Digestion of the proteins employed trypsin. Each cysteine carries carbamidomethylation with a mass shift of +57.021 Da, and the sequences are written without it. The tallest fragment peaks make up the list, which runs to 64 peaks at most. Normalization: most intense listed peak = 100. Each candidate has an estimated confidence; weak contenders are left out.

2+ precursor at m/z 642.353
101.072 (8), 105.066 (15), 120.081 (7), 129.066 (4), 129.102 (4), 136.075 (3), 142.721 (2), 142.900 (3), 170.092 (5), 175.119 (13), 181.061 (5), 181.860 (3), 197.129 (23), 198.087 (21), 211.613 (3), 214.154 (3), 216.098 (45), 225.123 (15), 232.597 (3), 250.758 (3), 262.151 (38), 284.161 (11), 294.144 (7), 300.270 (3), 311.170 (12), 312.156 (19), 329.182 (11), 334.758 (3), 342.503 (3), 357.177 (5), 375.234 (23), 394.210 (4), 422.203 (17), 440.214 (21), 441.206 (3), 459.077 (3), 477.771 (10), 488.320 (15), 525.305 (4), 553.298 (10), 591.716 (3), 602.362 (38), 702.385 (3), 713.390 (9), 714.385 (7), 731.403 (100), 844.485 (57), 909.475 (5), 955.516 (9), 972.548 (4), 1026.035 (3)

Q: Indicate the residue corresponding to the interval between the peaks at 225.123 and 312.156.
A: The distance between the peaks is 87.033, which fits the residue mass of serine (S), 87.032.

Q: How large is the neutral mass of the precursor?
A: M = (m/z − 1.00728) × 2 = 1282.691 Da.

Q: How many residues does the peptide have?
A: It has 11 residues.

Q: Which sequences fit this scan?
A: [Gln->pyro-Glu]-QISQIENLISR
Posterior probability: 0.99
Not ruled out: n/a

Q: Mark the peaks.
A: y1+ (175.119) | y2+ (262.151) | y3+ (375.234) | y4+ (488.320) | y5+ (602.362) | y6+ (731.403) | y7+ (844.485) | y8+ (972.548) | b2+ (225.123) | b3+ (312.156) | b4+ (440.214) | b5+ (553.298) | b8+ (909.475) | y6-H2O+ (713.390) | y6-NH3+ (714.385) | y8-NH3+ (955.516) | y8-H2O++ (477.771) | b3-H2O+ (294.144) | b4-H2O+ (422.203) | a2+ (197.129) | a3+ (284.161) | a5+ (525.305) | internal SQ-H2O (198.087) | internal SQ (216.098) | internal ISQ-H2O (311.170) | internal ISQ (329.182) | internal IEN (357.177) | imm Q (101.072)

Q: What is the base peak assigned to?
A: The peak at m/z 731.403 comes from y6+, that is, the last 6 residues (ENLISR), charge 1+.

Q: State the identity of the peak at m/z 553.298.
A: The peak at m/z 553.298 comes from b5+, that is, the first 5 residues (QISQI), charge 1+.

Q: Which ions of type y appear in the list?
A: y1, y2, y3, y4, y5, y6, y7 and y8.

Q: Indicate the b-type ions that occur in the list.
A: b2, b3, b4, b5 and b8.